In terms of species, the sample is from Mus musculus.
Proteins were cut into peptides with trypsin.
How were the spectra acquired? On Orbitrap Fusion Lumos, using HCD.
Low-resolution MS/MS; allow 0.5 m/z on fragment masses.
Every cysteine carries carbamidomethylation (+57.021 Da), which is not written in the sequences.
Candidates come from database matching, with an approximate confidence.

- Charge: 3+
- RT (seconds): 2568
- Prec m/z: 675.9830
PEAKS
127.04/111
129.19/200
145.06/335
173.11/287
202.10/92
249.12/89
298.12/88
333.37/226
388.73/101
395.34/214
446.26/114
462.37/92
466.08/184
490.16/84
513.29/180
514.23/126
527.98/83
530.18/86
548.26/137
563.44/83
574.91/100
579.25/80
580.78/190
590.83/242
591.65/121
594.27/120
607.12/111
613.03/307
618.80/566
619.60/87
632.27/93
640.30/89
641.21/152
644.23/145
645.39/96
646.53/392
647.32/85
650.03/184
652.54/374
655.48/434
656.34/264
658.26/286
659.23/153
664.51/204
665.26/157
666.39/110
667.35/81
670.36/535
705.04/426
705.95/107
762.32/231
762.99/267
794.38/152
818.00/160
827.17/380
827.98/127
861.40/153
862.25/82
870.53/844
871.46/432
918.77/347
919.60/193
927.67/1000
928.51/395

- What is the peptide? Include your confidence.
    ATNSEDVKEEEEAKQYR - near certain, 99%

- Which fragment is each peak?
  927.67  y15^2+
870.53  y14^2+
618.80  y15^3+
670.36  precursor-18^3+
655.48  y10^2+
705.04  y11^2+
827.17  y13^2+
652.54  y16^3+
145.06  a2
173.11  b2
762.32  y12^2+
333.37  y5^2+
466.08  y3
665.26  y5
794.38  y6
594.27  y4
462.37  y7^2+

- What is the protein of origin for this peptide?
  1-phosphatidylinositol 4,5-bisphosphate phosphodiesterase beta-3 (Plcb3, P51432), residues 1016 to 1032.